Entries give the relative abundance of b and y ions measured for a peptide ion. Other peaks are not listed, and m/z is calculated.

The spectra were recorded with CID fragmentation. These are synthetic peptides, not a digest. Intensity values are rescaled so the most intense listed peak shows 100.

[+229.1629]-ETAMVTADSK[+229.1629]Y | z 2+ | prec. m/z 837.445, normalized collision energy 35
359.213	15	b(1)
460.260	14	b(2)
531.298	27	b(3)
539.339	6	y(2)
626.371	100	y(3)
662.338	46	b(4)
741.398	16	y(4)
746.908	40	b(10)++
761.406	41	b(5)
812.435	18	y(5)
862.454	15	b(6)
913.483	49	y(6)
933.491	8	b(7)
1012.551	28	y(7)
1048.518	90	b(8)
1135.550	4	b(9)
1143.592	22	y(8)
1214.629	14	y(9)
1315.677	20	y(10)

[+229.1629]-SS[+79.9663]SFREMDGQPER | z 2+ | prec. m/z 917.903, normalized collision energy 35
401.214	3	y(3)
484.201	1	b(2)
586.294	100	y(5)
676.307	4	y(11)++
701.321	2	y(6)
718.301	2	b(4)
832.362	5	y(7)
874.402	6	b(5)
961.404	3	y(8)
1003.445	1	b(6)
1134.485	3	b(7)
1249.512	39	b(8)
1264.574	2	y(10)
1351.606	3	y(11)
1434.592	2	b(10)
1660.688	2	b(12)

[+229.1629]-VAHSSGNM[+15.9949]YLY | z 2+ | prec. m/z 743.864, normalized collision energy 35
329.239	1	b(1)
400.276	7	b(2)
441.735	3	b(7)++
515.253	25	b(8)++
537.335	7	b(3)
544.229	1	y(9)++
579.748	1	y(10)++
596.785	88	b(9)++
624.367	4	b(4)
653.327	100	b(10)++
711.399	58	b(5)
768.420	1	b(6)
882.463	3	b(7)
950.392	2	y(8)
1029.499	3	b(8)
1158.488	1	y(10)

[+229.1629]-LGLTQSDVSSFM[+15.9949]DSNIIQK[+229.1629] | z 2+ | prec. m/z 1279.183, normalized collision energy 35
376.276	8	y(1)
400.276	5	b(2)
504.334	22	y(2)
513.360	12	b(3)
614.407	8	b(4)
617.418	23	y(3)
714.374	4	y(10)++
730.502	8	y(4)
742.466	17	b(5)
829.498	9	b(6)
844.545	9	y(5)
931.577	94	y(6)
944.525	100	b(7)
972.483	1	y(15)++
1043.593	42	b(8)
1046.604	16	y(7)
1079.549	1	y(17)++
1108.059	2	y(18)++
1130.625	29	b(9)
1193.640	8	y(8)
1217.657	13	b(10)
1340.708	6	y(9)
1364.726	19	b(11)
1427.740	11	y(10)
1511.761	5	b(12)
1514.772	21	y(11)
1613.841	21	y(12)
1626.788	30	b(13)
1713.820	3	b(14)
1728.868	5	y(13)
1815.900	7	y(14)
1827.863	4	b(15)
1940.947	7	b(16)
1943.958	2	y(15)

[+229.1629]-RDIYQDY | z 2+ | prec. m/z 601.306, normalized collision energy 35
182.081	1	y(1)
297.108	2	y(2)
389.226	3	b(4)++
425.167	1	y(3)
453.256	13	b(5)++
501.298	9	b(2)
510.769	100	b(6)++
588.230	1	y(4)
614.382	1	b(3)
701.314	1	y(5)
777.446	2	b(4)
905.504	2	b(5)
1020.531	2	b(6)

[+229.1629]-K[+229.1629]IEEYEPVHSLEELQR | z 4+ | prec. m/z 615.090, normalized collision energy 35
175.119	1	y(1)
294.218	4	b(1)++
303.178	2	y(2)
350.760	3	b(2)++
394.219	1	y(6)++
415.281	9	b(3)++
416.262	11	y(3)
479.802	12	b(4)++
500.588	3	y(12)+++
506.265	17	y(8)++
528.633	46	b(9)+++
543.602	2	y(13)+++
545.304	14	y(4)
555.799	1	y(9)++
557.643	51	b(10)+++
561.334	19	b(5)++
586.616	4	y(14)+++
587.428	4	b(1)
595.338	6	b(11)+++
604.325	4	y(10)++
624.311	1	y(15)+++
625.855	57	b(6)++
638.352	23	b(12)+++
674.347	100	y(5)
681.366	28	b(13)+++
700.512	2	b(2)
719.061	9	b(14)+++
723.916	97	b(8)++
750.378	4	y(12)++
761.747	11	b(15)+++
787.431	27	y(6)
792.445	6	b(9)++
814.899	1	y(13)++
829.555	2	b(3)
835.961	3	b(10)++
874.463	57	y(7)
879.421	2	y(14)++
958.597	1	b(4)
1011.522	7	y(8)
1121.661	1	b(5)
1250.703	2	b(6)

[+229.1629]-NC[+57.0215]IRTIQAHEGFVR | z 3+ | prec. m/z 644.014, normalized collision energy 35
274.187	2	y(2)
304.164	2	y(5)++
344.213	3	b(1)
372.693	5	y(6)++
387.218	7	b(4)++
408.212	2	y(7)++
421.256	3	y(3)
437.742	3	b(5)++
472.241	3	y(8)++
478.277	36	y(4)
494.284	4	b(6)++
504.244	43	b(2)
558.313	19	b(7)++
579.307	9	y(10)++
593.832	100	b(8)++
607.320	22	y(5)
617.328	19	b(3)
657.357	2	y(11)++
662.361	28	b(9)++
713.899	8	y(12)++
726.883	50	b(10)++
744.379	16	y(6)
755.393	23	b(11)++
773.429	2	b(4)
793.915	6	y(13)++
815.416	72	y(7)
828.928	42	b(12)++
874.477	2	b(5)
878.462	43	b(13)++
943.474	9	y(8)
987.561	1	b(6)
1056.558	5	y(9)
1115.619	2	b(7)
1157.606	5	y(10)
1186.656	4	b(8)

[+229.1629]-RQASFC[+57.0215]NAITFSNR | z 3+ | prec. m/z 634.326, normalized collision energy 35
289.162	4	y(2)
336.703	2	b(4)++
376.194	17	y(3)
386.271	4	b(1)
410.237	6	b(5)++
490.253	21	b(6)++
514.330	2	b(2)
523.262	29	y(4)
541.756	4	y(9)++
547.274	96	b(7)++
582.793	100	b(8)++
585.367	6	b(3)
615.290	25	y(10)++
624.310	81	y(5)
639.335	15	b(9)++
672.399	6	b(4)
689.859	19	b(10)++
737.394	52	y(6)
758.354	4	y(13)++
763.393	13	b(11)++
806.909	10	b(12)++
808.431	33	y(7)
819.467	6	b(5)
863.930	21	b(13)++
922.474	15	y(8)
1082.505	4	y(9)
1093.541	4	b(7)
1164.578	6	b(8)

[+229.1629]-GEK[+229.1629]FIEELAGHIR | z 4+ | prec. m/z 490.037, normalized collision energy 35
175.119	2	y(1)
213.135	7	y(3)++
241.645	8	y(4)++
277.164	14	y(5)++
288.203	6	y(2)
333.706	16	y(6)++
387.250	10	b(3)++
398.227	6	y(7)++
416.234	2	b(2)
425.262	10	y(3)
460.784	34	b(4)++
462.749	4	y(8)++
482.283	39	y(4)
517.326	57	b(5)++
553.320	55	y(5)
557.315	6	b(11)+++
581.847	75	b(6)++
595.010	2	b(12)+++
646.369	100	b(7)++
666.405	10	y(6)
702.911	53	b(8)++
738.429	4	b(9)++
766.940	4	b(10)++
795.447	5	y(7)
924.490	2	y(8)

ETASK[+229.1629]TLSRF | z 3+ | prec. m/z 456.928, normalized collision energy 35
166.086	5	y(1)
231.098	2	b(2)
261.655	3	y(4)++
302.135	1	b(3)
312.179	8	y(5)++
322.187	4	y(2)
373.716	10	b(5)++
389.167	1	b(4)
409.219	100	y(3)
424.240	22	b(6)++
480.782	13	b(7)++
490.808	10	y(6)++
522.303	48	y(4)
524.298	2	b(8)++
534.324	15	y(7)++
569.843	20	y(8)++
602.348	8	b(9)++
620.367	2	y(9)++
623.351	68	y(5)
746.425	12	b(5)

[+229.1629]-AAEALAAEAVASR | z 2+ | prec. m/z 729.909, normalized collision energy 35
262.151	3	y(2)
301.207	32	b(1)
333.188	7	y(3)
372.244	33	b(2)
432.257	7	y(4)
501.287	80	b(3)
503.294	82	y(5)
544.291	6	y(11)++
572.324	71	b(4)
632.336	15	y(6)
685.408	81	b(5)
703.373	40	y(7)
756.445	75	b(6)
774.410	62	y(8)
827.482	40	b(7)
887.495	52	y(9)
956.525	71	b(8)
958.532	100	y(10)
1027.562	39	b(9)
1087.574	44	y(11)
1126.631	27	b(10)
1158.611	79	y(12)
1197.668	15	b(11)
1284.700	12	b(12)

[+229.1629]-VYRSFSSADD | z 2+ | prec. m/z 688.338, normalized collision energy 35
329.239	2	b(1)
441.755	1	b(5)++
485.271	2	b(6)++
492.302	1	b(2)
528.787	5	b(7)++
564.306	6	b(8)++
621.819	100	b(9)++
648.403	2	b(3)
1047.438	3	y(9)

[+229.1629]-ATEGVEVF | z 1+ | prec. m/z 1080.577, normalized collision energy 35
402.255	5	b(2)
493.266	4	y(4)
531.298	16	b(3)
588.319	19	b(4)
687.387	34	b(5)
780.377	1	y(7)
816.430	100	b(6)
915.498	97	b(7)

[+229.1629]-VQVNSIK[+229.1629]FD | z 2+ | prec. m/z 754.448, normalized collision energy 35
329.239	25	b(1)
457.297	33	b(2)
556.366	18	b(3)
590.332	1	y(8)++
614.395	100	b(7)++
638.371	26	y(3)
670.409	16	b(4)
687.929	90	b(8)++
757.441	4	b(5)
838.487	14	y(5)
870.525	15	b(6)
952.530	35	y(6)
1051.599	24	y(7)
1179.657	33	y(8)